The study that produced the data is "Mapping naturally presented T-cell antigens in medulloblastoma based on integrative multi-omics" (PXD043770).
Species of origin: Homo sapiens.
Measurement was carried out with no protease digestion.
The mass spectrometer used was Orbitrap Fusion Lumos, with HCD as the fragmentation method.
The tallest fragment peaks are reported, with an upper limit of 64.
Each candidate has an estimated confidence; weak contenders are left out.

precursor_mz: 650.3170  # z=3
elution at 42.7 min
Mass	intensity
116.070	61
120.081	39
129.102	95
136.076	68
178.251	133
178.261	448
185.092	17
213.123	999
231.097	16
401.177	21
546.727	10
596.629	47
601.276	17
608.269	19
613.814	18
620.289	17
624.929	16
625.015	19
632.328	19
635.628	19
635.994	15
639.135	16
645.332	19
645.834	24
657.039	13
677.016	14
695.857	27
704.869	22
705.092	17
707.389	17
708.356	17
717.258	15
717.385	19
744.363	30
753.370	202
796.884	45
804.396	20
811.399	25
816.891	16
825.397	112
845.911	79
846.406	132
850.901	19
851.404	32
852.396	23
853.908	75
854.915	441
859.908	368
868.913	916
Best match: ERDAYNLRVTATDSGSPP (prob. 0.90)
Modified residues: none; Theoretical neutral mass: 1947.9286 Da; Error: +0.3 ppm; Explained intensity: 60%; Backbone bonds with an ion: 8 of 17; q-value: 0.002; Source protein: Protocadherin-16 (DCHS1, Q96JQ0); Taxon: Homo sapiens
Interpreted peaks: y1+ (116.070) | y2+ (213.123) | b3+ (401.177) | b11++ (645.332) | b12++ (695.857) | b13++ (753.370) | b14++ (796.884) | b15++ (825.397) | b16++ (868.913) | b13-H2O++ (744.363) | b15-NH3++ (816.891) | b16-H2O++ (859.908) | internal SP (185.092) | immonium Y (136.076) | b11++ isotope (645.834)